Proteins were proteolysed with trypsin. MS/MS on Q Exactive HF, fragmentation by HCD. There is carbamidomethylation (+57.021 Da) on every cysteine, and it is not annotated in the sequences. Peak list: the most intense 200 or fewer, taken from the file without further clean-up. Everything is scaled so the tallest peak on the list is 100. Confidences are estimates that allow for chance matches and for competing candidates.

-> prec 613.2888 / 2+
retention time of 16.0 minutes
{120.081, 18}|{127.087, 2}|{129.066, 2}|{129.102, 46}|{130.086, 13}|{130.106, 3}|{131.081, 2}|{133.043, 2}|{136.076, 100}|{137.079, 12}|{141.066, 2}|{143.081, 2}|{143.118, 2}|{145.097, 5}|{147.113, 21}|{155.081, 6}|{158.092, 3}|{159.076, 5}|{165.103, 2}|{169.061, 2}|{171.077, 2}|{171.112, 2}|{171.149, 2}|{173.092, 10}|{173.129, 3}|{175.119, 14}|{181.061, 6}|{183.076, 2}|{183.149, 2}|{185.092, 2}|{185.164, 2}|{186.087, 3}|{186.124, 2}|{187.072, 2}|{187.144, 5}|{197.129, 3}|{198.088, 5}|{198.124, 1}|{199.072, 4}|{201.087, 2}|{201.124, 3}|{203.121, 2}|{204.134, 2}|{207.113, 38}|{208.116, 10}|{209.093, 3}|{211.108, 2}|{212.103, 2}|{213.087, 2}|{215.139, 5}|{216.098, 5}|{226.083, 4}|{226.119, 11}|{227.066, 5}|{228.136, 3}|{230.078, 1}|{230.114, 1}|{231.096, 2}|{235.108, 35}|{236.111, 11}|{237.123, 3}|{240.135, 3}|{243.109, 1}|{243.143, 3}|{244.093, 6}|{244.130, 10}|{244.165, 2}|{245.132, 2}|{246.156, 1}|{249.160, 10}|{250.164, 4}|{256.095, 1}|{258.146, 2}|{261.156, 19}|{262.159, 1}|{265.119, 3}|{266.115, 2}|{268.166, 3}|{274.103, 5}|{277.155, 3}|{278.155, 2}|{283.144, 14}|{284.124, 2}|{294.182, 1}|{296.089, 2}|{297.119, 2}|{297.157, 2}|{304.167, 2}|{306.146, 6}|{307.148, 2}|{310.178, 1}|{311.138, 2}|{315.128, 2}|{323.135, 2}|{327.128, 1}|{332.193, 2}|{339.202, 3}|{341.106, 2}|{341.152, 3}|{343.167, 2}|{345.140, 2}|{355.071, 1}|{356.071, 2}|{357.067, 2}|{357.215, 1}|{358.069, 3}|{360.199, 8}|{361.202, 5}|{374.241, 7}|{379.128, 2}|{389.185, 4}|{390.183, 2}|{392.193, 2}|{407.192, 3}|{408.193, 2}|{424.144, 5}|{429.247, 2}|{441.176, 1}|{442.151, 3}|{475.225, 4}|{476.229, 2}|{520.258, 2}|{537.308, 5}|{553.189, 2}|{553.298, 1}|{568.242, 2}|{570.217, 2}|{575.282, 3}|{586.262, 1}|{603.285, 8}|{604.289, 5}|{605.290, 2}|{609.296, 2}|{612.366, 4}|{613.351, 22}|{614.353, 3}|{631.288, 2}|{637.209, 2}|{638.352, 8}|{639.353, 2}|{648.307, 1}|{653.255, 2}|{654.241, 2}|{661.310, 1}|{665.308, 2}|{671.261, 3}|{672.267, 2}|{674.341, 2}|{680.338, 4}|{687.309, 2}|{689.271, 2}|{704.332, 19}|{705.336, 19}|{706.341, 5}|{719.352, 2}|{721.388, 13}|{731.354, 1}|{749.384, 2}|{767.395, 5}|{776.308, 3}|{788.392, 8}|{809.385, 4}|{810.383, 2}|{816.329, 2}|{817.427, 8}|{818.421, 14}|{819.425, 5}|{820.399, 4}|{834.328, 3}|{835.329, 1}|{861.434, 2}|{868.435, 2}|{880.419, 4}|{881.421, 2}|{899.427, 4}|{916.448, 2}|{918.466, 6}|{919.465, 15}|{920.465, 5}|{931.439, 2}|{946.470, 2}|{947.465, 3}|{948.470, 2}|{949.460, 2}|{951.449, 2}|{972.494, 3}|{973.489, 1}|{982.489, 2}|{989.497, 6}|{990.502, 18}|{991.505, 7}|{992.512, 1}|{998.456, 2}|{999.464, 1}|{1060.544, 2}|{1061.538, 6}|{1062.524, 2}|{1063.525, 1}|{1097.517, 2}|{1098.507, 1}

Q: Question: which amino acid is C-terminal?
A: Lysine (K).

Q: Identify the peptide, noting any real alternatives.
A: QDNTETYLNK
Assignment confidence: 99%

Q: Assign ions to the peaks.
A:
ion	m/z
y1-H2O	129.10
y1-NH3	130.09
y1-H2O M+1	130.11
imm. Y	136.08
imm. Y M+1	137.08
y1	147.11
a2	216.10
b2-H2O	226.08
b2-NH3	227.07
b2	244.09
y2-NH3	244.13
y2-NH3 M+1	245.13
y2	261.16
y2 M+1	262.16
NTE-H2O internal	327.13
b3-NH3	341.11
NTE internal	345.14
y3-NH3	357.22
y3	374.24
b4-H2O	441.18
b4-NH3	442.15
y4	537.31
b5-H2O	570.22
y5	638.35
y5 M+1	639.35
b6-H2O	671.26
b6-H2O M+1	672.27
b6	689.27
y6-H2O	749.38
y6	767.40
b7-H2O	834.33
b7-H2O M+1	835.33
y7	868.44
y8	982.49
y9	1097.52

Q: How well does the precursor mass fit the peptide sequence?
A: With a calculated m/z of 613.2884, the error comes to +0.7 ppm.